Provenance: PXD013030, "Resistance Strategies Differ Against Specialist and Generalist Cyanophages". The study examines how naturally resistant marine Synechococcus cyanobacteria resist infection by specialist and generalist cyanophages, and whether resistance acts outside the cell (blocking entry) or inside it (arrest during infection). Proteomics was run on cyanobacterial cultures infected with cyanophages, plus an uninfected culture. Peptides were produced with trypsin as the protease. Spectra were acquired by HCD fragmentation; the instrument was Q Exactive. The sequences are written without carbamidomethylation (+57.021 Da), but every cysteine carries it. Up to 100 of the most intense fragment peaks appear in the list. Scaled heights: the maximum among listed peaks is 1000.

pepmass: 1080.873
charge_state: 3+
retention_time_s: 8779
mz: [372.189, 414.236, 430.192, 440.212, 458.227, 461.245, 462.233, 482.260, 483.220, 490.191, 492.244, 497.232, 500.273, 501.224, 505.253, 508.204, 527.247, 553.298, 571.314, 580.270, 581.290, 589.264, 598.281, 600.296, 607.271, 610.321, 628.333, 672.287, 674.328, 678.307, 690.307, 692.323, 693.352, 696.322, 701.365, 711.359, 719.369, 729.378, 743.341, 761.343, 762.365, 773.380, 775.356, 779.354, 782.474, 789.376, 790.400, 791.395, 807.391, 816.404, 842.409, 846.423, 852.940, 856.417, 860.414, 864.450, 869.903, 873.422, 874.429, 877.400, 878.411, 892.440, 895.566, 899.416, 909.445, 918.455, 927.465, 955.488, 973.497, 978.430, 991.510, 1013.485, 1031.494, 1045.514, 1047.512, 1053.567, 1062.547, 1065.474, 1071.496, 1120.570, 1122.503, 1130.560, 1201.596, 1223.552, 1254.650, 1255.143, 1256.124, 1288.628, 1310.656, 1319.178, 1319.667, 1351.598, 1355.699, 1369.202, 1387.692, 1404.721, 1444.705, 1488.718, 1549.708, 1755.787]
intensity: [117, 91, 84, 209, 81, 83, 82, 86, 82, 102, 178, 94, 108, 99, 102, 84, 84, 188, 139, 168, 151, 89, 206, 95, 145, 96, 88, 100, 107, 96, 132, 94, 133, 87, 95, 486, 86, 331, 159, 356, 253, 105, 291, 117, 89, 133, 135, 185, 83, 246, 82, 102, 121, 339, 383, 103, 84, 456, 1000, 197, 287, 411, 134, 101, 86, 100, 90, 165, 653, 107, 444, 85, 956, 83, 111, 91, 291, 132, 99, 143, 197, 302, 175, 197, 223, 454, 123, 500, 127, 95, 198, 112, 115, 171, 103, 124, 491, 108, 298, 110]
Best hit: LKPTATVALSEEN[Deamidated]GPDQTVSAVGTGPVDAVCR 85%
Molecular formula: C136H226N38O51S
Calculated mass: 3239.5980 Da
Intensity explained: 20%
Order taken from the database: L1-A8, S10-N13, G14-T18, G23-T24, P26-D28, A29-R32
Annotated peaks: int PVDAV = 482.260, y4+ = 505.253, b8+ = 782.474, y7+ = 816.404, y8+ = 873.422, b9+ = 895.566, b18-H2O++ = 918.455, b18++ = 927.465, y10-H2O+ = 1013.485, y10+ = 1031.494, b21-NH3++ = 1047.512, y11+ = 1130.560, y12+ = 1201.596, y13+ = 1288.628, b13+ = 1355.699, y14+ = 1387.692